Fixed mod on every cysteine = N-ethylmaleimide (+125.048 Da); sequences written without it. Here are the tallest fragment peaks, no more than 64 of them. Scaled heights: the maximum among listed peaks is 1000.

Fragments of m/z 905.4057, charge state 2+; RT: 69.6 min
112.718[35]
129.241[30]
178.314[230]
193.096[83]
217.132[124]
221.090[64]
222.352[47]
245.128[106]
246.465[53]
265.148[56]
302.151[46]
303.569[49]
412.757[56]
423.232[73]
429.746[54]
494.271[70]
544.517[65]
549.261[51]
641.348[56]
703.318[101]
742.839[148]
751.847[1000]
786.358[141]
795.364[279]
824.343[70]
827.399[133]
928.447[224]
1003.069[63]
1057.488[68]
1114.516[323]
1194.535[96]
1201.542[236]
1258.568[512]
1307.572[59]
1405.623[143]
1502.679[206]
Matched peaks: 423.23 -> y3; 494.27 -> y4; 641.35 -> y5; 827.40 -> y7; 928.45 -> y8; 1057.49 -> y9; 1114.52 -> y10; 1201.54 -> y11; 1258.57 -> y12; 1405.62 -> y13; 703.32 -> y13^2; 1502.68 -> y14; 751.85 -> y14^2; 795.36 -> y15^2; 221.09 -> b2; 742.84 -> y14-18^2; 786.36 -> y15-18^2; 193.10 -> a2; 217.13 -> int PF-28; 245.13 -> int PF; 302.15 -> int PFG
Peptide matches: {"GYSPFGSGETGEFATFR": "high"}
Mods: none
Chemical formula: C82H112N20O27
Share of listed intensity explained: 80%
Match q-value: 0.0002

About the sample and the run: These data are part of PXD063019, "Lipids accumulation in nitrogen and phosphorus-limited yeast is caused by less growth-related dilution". Species listed for the study: Yarrowia lipolytica and Rhodotorula toruloides. Sample details: strain: IFO0880; material: cells; method: label-free data-dependent acquisition, Orbitrap Fusion Lumos. Digestion protease: trypsin. The experiment used HCD for fragmentation.